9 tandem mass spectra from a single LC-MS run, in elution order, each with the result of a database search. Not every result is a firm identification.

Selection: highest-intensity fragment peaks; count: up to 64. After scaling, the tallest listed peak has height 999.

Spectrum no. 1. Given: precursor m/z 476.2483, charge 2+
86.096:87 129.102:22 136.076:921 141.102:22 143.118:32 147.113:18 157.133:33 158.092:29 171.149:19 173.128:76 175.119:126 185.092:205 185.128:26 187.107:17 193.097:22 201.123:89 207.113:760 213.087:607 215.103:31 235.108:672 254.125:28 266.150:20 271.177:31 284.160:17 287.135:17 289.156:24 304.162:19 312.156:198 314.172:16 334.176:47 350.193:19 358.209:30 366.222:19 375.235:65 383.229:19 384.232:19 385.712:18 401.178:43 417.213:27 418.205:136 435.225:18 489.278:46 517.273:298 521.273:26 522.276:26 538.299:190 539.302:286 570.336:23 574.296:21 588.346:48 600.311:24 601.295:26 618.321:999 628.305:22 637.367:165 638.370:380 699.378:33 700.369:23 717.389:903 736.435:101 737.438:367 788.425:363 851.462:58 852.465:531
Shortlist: {"YAVTVNRE": 0.99}
Peak labels:
86.096 87 unknown
129.102 22 unknown
136.076 921 Imm-Y
141.102 22 unknown
143.118 32 unknown
147.113 18 unknown
157.133 33 unknown
158.092 29 unknown
171.149 19 unknown
173.128 76 int VT-CO
175.119 126 unknown
185.092 205 unknown
185.128 26 unknown
187.107 17 unknown
193.097 22 unknown
201.123 89 int VT
207.113 760 a2
213.087 607 unknown
215.103 31 unknown
235.108 672 b2
254.125 28 unknown
266.150 20 unknown
271.177 31 unknown
284.160 17 unknown
287.135 17 y2-NH3
289.156 24 unknown
304.162 19 y2
312.156 198 unknown
314.172 16 unknown
334.176 47 b3
350.193 19 y6-H2O++
358.209 30 unknown
366.222 19 unknown
375.235 65 unknown
383.229 19 unknown
384.232 19 unknown
385.712 18 y7-H2O++
401.178 43 y3-NH3
417.213 27 b4-H2O
418.205 136 y3
435.225 18 b4
489.278 46 unknown
517.273 298 y4
521.273 26 unknown
522.276 26 unknown
538.299 190 unknown
539.302 286 unknown
570.336 23 unknown
574.296 21 unknown
588.346 48 unknown
600.311 24 y5-H2O
601.295 26 y5-NH3
618.321 999 y5
628.305 22 unknown
637.367 165 unknown
638.370 380 unknown
699.378 33 y6-H2O
700.369 23 y6-NH3
717.389 903 y6
736.435 101 unknown
737.438 367 unknown
788.425 363 y7
851.462 58 unknown
852.465 531 unknown

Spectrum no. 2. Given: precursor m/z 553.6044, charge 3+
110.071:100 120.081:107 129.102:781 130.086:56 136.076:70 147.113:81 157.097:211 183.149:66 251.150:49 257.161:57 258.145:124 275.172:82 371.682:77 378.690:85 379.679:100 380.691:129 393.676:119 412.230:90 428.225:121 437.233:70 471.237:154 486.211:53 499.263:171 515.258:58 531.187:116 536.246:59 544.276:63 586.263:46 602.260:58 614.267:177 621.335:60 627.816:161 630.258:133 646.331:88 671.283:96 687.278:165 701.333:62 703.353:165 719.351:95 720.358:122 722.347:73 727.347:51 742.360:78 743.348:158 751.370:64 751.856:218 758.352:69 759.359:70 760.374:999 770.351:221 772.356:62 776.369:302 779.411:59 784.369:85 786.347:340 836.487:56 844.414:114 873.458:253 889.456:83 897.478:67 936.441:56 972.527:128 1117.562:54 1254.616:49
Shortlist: {"GVTM[Oxidation]H[Oxidation]EVIGGFSHQK": 0.65}
Peak labels:
110.071 100 Imm-H
120.081 107 Imm-F
129.102 781 a2
130.086 56 y1-NH3
136.076 70 unknown
147.113 81 y1
157.097 211 b2
183.149 66 unknown
251.150 49 unknown
257.161 57 y2-H2O
258.145 124 b3
275.172 82 y2
371.682 77 y7-H2O++
378.690 85 unknown
379.679 100 unknown
380.691 129 y7++
393.676 119 b7++
412.230 90 y3
428.225 121 y8-H2O++
437.233 70 y8++
471.237 154 unknown
486.211 53 unknown
499.263 171 y4
515.258 58 unknown
531.187 116 int TM[Oxidation]H[Oxidation]E
536.246 59 unknown
544.276 63 unknown
586.263 46 unknown
602.260 58 unknown
614.267 177 unknown
621.335 60 unknown
627.816 161 y11++
630.258 133 unknown
646.331 88 y5
671.283 96 unknown
687.278 165 b6
701.333 62 y12++
703.353 165 y6
719.351 95 unknown
720.358 122 unknown
722.347 73 b7-CH4SO
727.347 51 unknown
742.360 78 y7-H2O
743.348 158 y7-NH3
751.370 64 unknown
751.856 218 y13++
758.352 69 a7
759.359 70 unknown
760.374 999 y7
770.351 221 unknown
772.356 62 unknown
776.369 302 unknown
779.411 59 unknown
784.369 85 unknown
786.347 340 b7
836.487 56 unknown
844.414 114 unknown
873.458 253 y8
889.456 83 unknown
897.478 67 unknown
936.441 56 unknown
972.527 128 y9
1117.562 54 unknown
1254.616 49 y11

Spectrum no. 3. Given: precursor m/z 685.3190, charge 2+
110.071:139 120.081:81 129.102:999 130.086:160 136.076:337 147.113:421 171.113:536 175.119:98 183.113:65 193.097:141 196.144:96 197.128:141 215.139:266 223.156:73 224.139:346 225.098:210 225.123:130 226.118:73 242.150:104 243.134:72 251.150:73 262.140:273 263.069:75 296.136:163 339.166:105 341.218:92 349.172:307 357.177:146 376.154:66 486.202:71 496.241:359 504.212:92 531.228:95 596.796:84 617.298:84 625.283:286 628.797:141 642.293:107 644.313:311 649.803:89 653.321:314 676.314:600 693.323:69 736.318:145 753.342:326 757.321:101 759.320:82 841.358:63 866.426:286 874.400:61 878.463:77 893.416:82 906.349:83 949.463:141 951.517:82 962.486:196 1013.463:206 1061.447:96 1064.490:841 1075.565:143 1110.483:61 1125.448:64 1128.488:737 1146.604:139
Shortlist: {"[Acetyl]-AKDM[Oxidation]LQEFSDK": 0.85}
Peak labels:
110.071 139 unknown
120.081 81 Imm-F
129.102 999 y1-H2O
130.086 160 y1-NH3
136.076 337 unknown
147.113 421 y1
171.113 536 unknown
175.119 98 unknown
183.113 65 unknown
193.097 141 unknown
196.144 96 unknown
197.128 141 unknown
215.139 266 unknown
223.156 73 unknown
224.139 346 b2-H2O
225.098 210 unknown
225.123 130 b2-NH3
226.118 73 unknown
242.150 104 b2
243.134 72 unknown
251.150 73 unknown
262.140 273 y2
263.069 75 int DM[Oxidation]
296.136 163 unknown
339.166 105 b3-H2O
341.218 92 unknown
349.172 307 y3
357.177 146 b3
376.154 66 int DM[Oxidation]L
486.202 71 b4-H2O
496.241 359 y4
504.212 92 b4
531.228 95 unknown
596.796 84 y10-CH4SO++
617.298 84 b5
625.283 286 y5
628.797 141 y10++
642.293 107 unknown
644.313 311 unknown
649.803 89 unknown
653.321 314 p-CH4SO++
676.314 600 p-H2O++
693.323 69 unknown
736.318 145 y6-NH3
753.342 326 y6
757.321 101 unknown
759.320 82 unknown
841.358 63 unknown
866.426 286 y7
874.400 61 b7
878.463 77 unknown
893.416 82 unknown
906.349 83 unknown
949.463 141 y8-CH4SO
951.517 82 unknown
962.486 196 unknown
1013.463 206 y8
1061.447 96 unknown
1064.490 841 y9-CH4SO
1075.565 143 unknown
1110.483 61 y9-H2O
1125.448 64 unknown
1128.488 737 y9
1146.604 139 unknown

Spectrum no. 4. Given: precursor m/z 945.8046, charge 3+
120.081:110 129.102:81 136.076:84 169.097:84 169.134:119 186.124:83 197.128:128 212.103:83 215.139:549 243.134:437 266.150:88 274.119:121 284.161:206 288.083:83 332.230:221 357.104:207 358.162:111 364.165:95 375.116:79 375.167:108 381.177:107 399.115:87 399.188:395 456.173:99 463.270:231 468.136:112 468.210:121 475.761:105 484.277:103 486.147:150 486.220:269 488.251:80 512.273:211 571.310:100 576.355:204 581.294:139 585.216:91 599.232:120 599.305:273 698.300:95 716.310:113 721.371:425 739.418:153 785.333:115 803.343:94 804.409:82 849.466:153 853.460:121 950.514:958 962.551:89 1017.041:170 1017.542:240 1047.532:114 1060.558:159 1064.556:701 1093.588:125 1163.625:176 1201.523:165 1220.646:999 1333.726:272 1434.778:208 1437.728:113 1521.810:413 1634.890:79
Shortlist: {"IEDDGSVSPVSDISTLGVNPNYLMK[Carbamidomethyl]K": 0.70}
Peak labels:
120.081 110 unknown
129.102 81 y1-H2O
136.076 84 Imm-Y
169.097 84 unknown
169.134 119 int PV-CO
186.124 83 unknown
197.128 128 int PV
212.103 83 int NP
215.139 549 a2
243.134 437 b2
266.150 88 int VSP-H2O
274.119 121 unknown
284.161 206 int VSP
288.083 83 int DDG
332.230 221 y2
357.104 207 unknown
358.162 111 b3
364.165 95 unknown
375.116 79 int DDGS
375.167 108 int PNY
381.177 107 unknown
399.115 87 unknown
399.188 395 int PVSD
456.173 99 unknown
463.270 231 y3
468.136 112 unknown
468.210 121 unknown
475.761 105 y7++
484.277 103 unknown
486.147 150 unknown
486.220 269 unknown
488.251 80 int PNYL
512.273 211 int PVSDI
571.310 100 unknown
576.355 204 y4
581.294 139 unknown
585.216 91 unknown
599.232 120 b6-H2O
599.305 273 int PVSDIS
698.300 95 b7-H2O
716.310 113 b7
721.371 425 unknown
739.418 153 y5
785.333 115 b8-H2O
803.343 94 b8
804.409 82 int PNYLMK[Carbamidomethyl]
849.466 153 unknown
853.460 121 y6
950.514 958 y7
962.551 89 unknown
1017.041 170 y18++
1017.542 240 y18++ M+1
1047.532 114 y8-NH3
1060.558 159 y19++
1064.556 701 y8
1093.588 125 unknown
1163.625 176 y9
1201.523 165 b12
1220.646 999 y10
1333.726 272 y11
1434.778 208 y12
1437.728 113 unknown
1521.810 413 y13
1634.890 79 y14

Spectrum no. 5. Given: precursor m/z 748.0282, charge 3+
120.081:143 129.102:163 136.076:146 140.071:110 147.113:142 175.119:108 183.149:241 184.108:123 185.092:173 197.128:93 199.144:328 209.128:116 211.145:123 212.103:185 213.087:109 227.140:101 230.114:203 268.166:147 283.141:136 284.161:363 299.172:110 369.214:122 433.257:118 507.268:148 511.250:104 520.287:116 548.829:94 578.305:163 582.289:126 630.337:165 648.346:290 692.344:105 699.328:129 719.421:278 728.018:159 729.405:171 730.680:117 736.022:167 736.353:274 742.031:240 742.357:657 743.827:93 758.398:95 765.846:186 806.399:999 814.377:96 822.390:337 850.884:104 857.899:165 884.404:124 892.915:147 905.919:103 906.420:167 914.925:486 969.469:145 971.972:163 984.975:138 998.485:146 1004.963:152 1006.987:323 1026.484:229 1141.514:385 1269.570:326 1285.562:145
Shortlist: {"QTAINAIGTALTIEDC[Carbamidomethyl]TVNAK + a calcium ion in place of two protons (+37.947 Da) (site open)": 0.40}
Peak labels:
120.081 143 unknown
129.102 163 y1-H2O
136.076 146 unknown
140.071 110 unknown
147.113 142 y1
175.119 108 unknown
183.149 241 unknown
184.108 123 unknown
185.092 173 unknown
197.128 93 unknown
199.144 328 unknown
209.128 116 unknown
211.145 123 unknown
212.103 185 b2-H2O
213.087 109 b2-NH3
227.140 101 unknown
230.114 203 b2
268.166 147 unknown
283.141 136 b3-H2O
284.161 363 unknown
299.172 110 int AIN
369.214 122 unknown
433.257 118 unknown
507.268 148 unknown
511.250 104 b5-NH3
520.287 116 unknown
548.829 94 unknown
578.305 163 unknown
582.289 126 b6-NH3
630.337 165 unknown
648.346 290 unknown
692.344 105 y6
699.328 129 unknown
719.421 278 unknown
728.018 159 unknown
729.405 171 unknown
730.680 117 unknown
736.022 167 unknown
736.353 274 unknown
742.031 240 p-H2O+++
742.357 657 p-NH3+++
743.827 93 unknown
758.398 95 unknown
765.846 186 y14++
806.399 999 unknown
814.377 96 unknown
822.390 337 y15++
850.884 104 unknown
857.899 165 y16++
884.404 124 unknown
892.915 147 unknown
905.919 103 y17-H2O++
906.420 167 y17-NH3++
914.925 486 y17++
969.469 145 unknown
971.972 163 unknown
984.975 138 unknown
998.485 146 y19-NH3++
1004.963 152 unknown
1006.987 323 y19++
1026.484 229 unknown
1141.514 385 unknown
1269.570 326 unknown
1285.562 145 unknown

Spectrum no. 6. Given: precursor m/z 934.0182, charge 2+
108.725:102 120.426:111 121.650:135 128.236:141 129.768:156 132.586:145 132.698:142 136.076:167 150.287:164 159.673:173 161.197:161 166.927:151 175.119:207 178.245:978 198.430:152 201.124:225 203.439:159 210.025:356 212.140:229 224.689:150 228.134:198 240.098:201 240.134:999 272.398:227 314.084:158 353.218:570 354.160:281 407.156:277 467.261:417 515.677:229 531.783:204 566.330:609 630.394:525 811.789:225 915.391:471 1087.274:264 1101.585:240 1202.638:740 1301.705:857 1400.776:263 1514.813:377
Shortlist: {"[Delta:H(2)C(2)]-VNINVVTDQIDKDLVR": 0.85}
Peak labels:
108.725 102 unknown
120.426 111 unknown
121.650 135 unknown
128.236 141 unknown
129.768 156 unknown
132.586 145 unknown
132.698 142 unknown
136.076 167 unknown
150.287 164 unknown
159.673 173 unknown
161.197 161 unknown
166.927 151 unknown
175.119 207 y1
178.245 978 unknown
198.430 152 unknown
201.124 225 int VT
203.439 159 unknown
210.025 356 unknown
212.140 229 a2
224.689 150 unknown
228.134 198 int NI
240.098 201 unknown
240.134 999 b2
272.398 227 unknown
314.084 158 unknown
353.218 570 b3
354.160 281 unknown
407.156 277 unknown
467.261 417 b4
515.677 229 unknown
531.783 204 unknown
566.330 609 b5
630.394 525 y5
811.789 225 unknown
915.391 471 unknown
1087.274 264 unknown
1101.585 240 y9
1202.638 740 y10
1301.705 857 y11
1400.776 263 y12
1514.813 377 y13

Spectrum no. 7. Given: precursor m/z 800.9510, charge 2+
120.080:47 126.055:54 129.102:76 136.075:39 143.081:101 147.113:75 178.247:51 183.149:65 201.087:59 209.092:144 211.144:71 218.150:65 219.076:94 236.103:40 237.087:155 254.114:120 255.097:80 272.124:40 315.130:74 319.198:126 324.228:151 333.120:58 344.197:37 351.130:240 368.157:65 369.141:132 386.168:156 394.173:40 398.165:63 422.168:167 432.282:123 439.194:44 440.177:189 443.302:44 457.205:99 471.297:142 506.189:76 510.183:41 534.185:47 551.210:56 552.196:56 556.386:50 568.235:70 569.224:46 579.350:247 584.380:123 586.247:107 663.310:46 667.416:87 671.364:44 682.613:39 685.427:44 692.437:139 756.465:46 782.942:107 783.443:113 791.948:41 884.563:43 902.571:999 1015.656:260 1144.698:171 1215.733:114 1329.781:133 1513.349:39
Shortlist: {"[Acetyl]-QTNAEIPIIFLTAK": 0.80}
Peak labels:
120.080 47 Imm-F
126.055 54 unknown
129.102 76 y1-H2O
136.075 39 unknown
143.081 101 a1
147.113 75 y1
178.247 51 unknown
183.149 65 int IP-CO
201.087 59 int AE
209.092 144 unknown
211.144 71 int IP
218.150 65 y2
219.076 94 unknown
236.103 40 unknown
237.087 155 unknown
254.114 120 b2-H2O
255.097 80 b2-NH3
272.124 40 b2
315.130 74 int NAE
319.198 126 y3
324.228 151 int IPI
333.120 58 unknown
344.197 37 unknown
351.130 240 unknown
368.157 65 b3-H2O
369.141 132 b3-NH3
386.168 156 b3
394.173 40 unknown
398.165 63 unknown
422.168 167 unknown
432.282 123 y4
439.194 44 b4-H2O
440.177 189 b4-NH3
443.302 44 unknown
457.205 99 b4
471.297 142 int PIIF
506.189 76 unknown
510.183 41 unknown
534.185 47 unknown
551.210 56 unknown
552.196 56 unknown
556.386 50 unknown
568.235 70 b5-H2O
569.224 46 b5-NH3
579.350 247 y5
584.380 123 int PIIFL
586.247 107 b5
663.310 46 unknown
667.416 87 unknown
671.364 44 unknown
682.613 39 unknown
685.427 44 int PIIFLT
692.437 139 y6
756.465 46 unknown
782.942 107 unknown
783.443 113 unknown
791.948 41 p-H2O++
884.563 43 y8-H2O
902.571 999 y8
1015.656 260 y9
1144.698 171 y10
1215.733 114 y11
1329.781 133 y12
1513.349 39 unknown

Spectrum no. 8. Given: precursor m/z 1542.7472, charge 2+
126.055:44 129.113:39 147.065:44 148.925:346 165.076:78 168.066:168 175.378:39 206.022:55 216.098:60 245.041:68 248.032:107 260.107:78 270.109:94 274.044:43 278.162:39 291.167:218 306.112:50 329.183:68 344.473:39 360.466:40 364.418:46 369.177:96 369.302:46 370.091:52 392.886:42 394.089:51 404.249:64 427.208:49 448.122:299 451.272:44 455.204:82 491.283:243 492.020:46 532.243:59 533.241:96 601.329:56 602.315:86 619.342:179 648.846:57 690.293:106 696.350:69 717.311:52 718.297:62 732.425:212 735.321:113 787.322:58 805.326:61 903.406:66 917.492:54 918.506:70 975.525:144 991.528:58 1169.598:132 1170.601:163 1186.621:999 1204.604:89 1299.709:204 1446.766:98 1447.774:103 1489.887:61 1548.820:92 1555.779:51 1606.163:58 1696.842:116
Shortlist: {"AMGM[Oxidation]TNLSVN[Deamidated]GTDNLTFLPNGWLQSLSGK via the M+1 peak": 0.70, "AMGM[Oxidation]TNLSVNGTDN[Deamidated]LTFLPNGWLQSLSGK via the M+1 peak": 0.20}
Peak labels under the best match:
126.055 44 unknown
129.113 39 unknown
147.065 44 unknown
148.925 346 unknown
165.076 78 unknown
168.066 168 unknown
175.378 39 unknown
206.022 55 unknown
216.098 60 int TN
245.041 68 unknown
248.032 107 unknown
260.107 78 b3
270.109 94 unknown
274.044 43 unknown
278.162 39 unknown
291.167 218 y3
306.112 50 int GM[Oxidation]T
329.183 68 int TNL
344.473 39 unknown
360.466 40 unknown
364.418 46 unknown
369.177 96 unknown
369.302 46 unknown
370.091 52 unknown
392.886 42 unknown
394.089 51 unknown
404.249 64 y4
427.208 49 unknown
448.122 299 unknown
451.272 44 unknown
455.204 82 int PNGW
491.283 243 y5
492.020 46 unknown
532.243 59 unknown
533.241 96 unknown
601.329 56 y6-H2O
602.315 86 y6-NH3
619.342 179 y6
648.846 57 unknown
690.293 106 unknown
696.350 69 int PNGWLQ
717.311 52 b7-H2O
718.297 62 b7-NH3
732.425 212 y7
735.321 113 b7
787.322 58 unknown
805.326 61 b8-NH3
903.406 66 b9-H2O
917.492 54 unknown
918.506 70 y8
975.525 144 y9
991.528 58 unknown
1169.598 132 y11-NH3
1170.601 163 y11-NH3 M+1
1186.621 999 y11
1204.604 89 unknown
1299.709 204 y12
1446.766 98 y13
1447.774 103 y13 M+1
1489.887 61 unknown
1548.820 92 unknown
1555.779 51 unknown
1606.163 58 unknown
1696.842 116 unknown

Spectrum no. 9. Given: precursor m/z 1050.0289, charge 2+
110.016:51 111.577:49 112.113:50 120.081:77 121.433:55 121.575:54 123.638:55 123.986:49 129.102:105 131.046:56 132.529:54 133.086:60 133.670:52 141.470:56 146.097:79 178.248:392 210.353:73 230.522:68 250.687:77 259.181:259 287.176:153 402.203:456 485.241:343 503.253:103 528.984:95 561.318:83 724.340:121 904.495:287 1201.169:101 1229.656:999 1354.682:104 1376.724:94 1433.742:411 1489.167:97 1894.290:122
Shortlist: {"[Delta:H(2)C(2)]-LFDTYGFPLDLTELIC[Carbamidomethyl]R": 0.85}
Taxon: Prevotella intermedia
Peak labels:
110.016 51 unknown
111.577 49 unknown
112.113 50 a1
120.081 77 Imm-F
121.433 55 unknown
121.575 54 unknown
123.638 55 unknown
123.986 49 unknown
129.102 105 unknown
131.046 56 unknown
132.529 54 unknown
133.086 60 unknown
133.670 52 unknown
141.470 56 unknown
146.097 79 unknown
178.248 392 unknown
210.353 73 unknown
230.522 68 unknown
250.687 77 unknown
259.181 259 a2
287.176 153 b2
402.203 456 b3
485.241 343 b4-H2O
503.253 103 b4
528.984 95 unknown
561.318 83 y4
724.340 121 unknown
904.495 287 y7
1201.169 101 unknown
1229.656 999 y10
1354.682 104 unknown
1376.724 94 y11
1433.742 411 y12
1489.167 97 unknown
1894.290 122 unknown

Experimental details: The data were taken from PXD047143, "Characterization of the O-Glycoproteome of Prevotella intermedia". In terms of species, the sample is from Prevotella intermedia ATCC 25611 = DSM 20706. Prevotella intermedia was fractionated into membrane, soluble, detergent-extracted inner membrane and outer membrane vesicle samples to characterise its O-glycoproteome. Some membrane and vesicle samples were partially deglycosylated with trifluoromethanesulfonic acid. Proteins were separated by SDS-PAGE into 12 gel segments, digested and analysed by LC-MS/MS. Cells lysed and fractionated; SDS-PAGE into 12 gel segments, in-gel trypsin digestion; Dionex UHPLC with Orbitrap Fusion Lumos, FAIMS, HCD/CID/ETD/EThcD. Cleavage enzyme: trypsin. The measurements were made on Orbitrap Fusion Lumos.